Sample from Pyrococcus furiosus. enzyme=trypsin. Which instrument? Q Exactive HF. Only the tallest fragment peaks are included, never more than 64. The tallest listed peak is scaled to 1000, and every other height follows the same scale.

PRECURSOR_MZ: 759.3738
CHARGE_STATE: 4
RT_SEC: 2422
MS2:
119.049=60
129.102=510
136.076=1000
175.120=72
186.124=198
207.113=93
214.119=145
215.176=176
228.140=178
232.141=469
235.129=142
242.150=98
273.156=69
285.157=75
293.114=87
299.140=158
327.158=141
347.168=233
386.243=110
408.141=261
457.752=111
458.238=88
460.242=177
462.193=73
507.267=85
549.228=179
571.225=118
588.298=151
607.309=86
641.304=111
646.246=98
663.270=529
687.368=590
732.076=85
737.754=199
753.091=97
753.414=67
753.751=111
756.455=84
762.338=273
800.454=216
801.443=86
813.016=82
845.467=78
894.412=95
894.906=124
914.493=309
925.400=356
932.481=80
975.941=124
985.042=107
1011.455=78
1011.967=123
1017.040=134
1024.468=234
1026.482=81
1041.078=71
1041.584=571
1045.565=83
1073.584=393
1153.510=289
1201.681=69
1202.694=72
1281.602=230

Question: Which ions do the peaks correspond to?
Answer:
* 175.12 = y1
* 232.14 = y2
* 347.17 = y3
* 462.19 = y4
* 549.23 = y5
* 663.27 = y6
* 762.34 = y7
* 925.40 = y8
* 1024.47 = y9
* 1153.51 = y10
* 1281.60 = y11
* 641.30 = y11²⁺
* 894.41 = y15²⁺
* 975.94 = y16²⁺
* 1011.46 = y17²⁺
* 273.16 = b3
* 386.24 = b4
* 588.30 = b6
* 687.37 = b7
* 800.45 = b8
* 914.49 = b9
* 457.75 = b9²⁺
* 646.25 = y6-NH3
* 932.48 = b17-H2O²⁺
* 186.12 = internal-GK
* 214.12 = internal-NV
* 285.16 = internal-NVA
* 293.11 = internal-YE
* 408.14 = internal-YED
* 136.08 = imm(Y)
* 894.91 = y15²⁺+i

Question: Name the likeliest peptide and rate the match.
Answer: SGKISDVINVAYYEDVKEVYVNSDDGR (confident)